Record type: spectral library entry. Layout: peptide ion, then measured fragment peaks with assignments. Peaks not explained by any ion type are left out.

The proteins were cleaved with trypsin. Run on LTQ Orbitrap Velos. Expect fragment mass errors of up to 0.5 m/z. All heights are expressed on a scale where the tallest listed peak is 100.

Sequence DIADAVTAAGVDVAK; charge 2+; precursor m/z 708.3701
{432.30, 41%} y4,
{486.31, 20%} b5,
{531.36, 14%} y5,
{585.31, 68%} b6,
{586.34, 16%} b6+i,
{588.40, 100%} y6,
{589.40, 20%} y6+i,
{594.51, 15%} y13^2,
{659.45, 86%} y7,
{660.46, 21%} y7+i,
{686.33, 47%} b7,
{687.21, 27%} b7+i,
{699.75, 40%} parent-H2O^2,
{730.46, 43%} y8,
{739.38, 27%} b8-H2O,
{757.42, 37%} b8,
{758.44, 13%} b8+i,
{810.43, 18%} b9-H2O,
{828.41, 74%} b9,
{829.47, 26%} b9+i,
{831.51, 100%} y9,
{832.54, 37%} y9+i,
{885.38, 13%} b10,
{930.59, 34%} y10,
{931.53, 20%} y10+i,
{984.55, 34%} b11,
{985.57, 16%} b11+i
How sure: 0.99

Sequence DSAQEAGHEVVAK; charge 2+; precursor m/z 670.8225
{317.24, 32%} y3,
{661.68, 100%} parent-H2O^2,
{739.41, 83%} y7,
{810.46, 94%} y8,
{811.46, 37%} y8+i,
{939.50, 64%} y9,
{940.50, 32%} y9+i,
{1024.40, 34%} b10,
{1123.49, 47%} b11,
{1124.49, 30%} b11+i
How sure: 0.99

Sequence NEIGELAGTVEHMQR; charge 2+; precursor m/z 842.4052
{357.20, 14%} b3,
{571.32, 42%} y4,
{572.33, 15%} y4+i,
{656.37, 13%} b6,
{664.47, 20%} y12^2,
{700.35, 40%} y5,
{701.40, 16%} y5+i,
{710.37, 21%} b7-NH3,
{721.03, 54%} y13^2,
{727.43, 12%} b7,
{799.41, 30%} y6,
{800.43, 14%} y6+i,
{833.68, 42%} parent-H2O^2,
{900.47, 15%} y7,
{939.52, 10%} y8-H2O,
{957.46, 100%} y8,
{958.45, 56%} y8+i,
{1028.48, 71%} y9,
{1029.47, 42%} y9+i,
{1141.54, 33%} y10,
{1142.55, 17%} y10+i,
{1327.61, 29%} y12,
{1328.59, 17%} y12+i
How sure: 0.99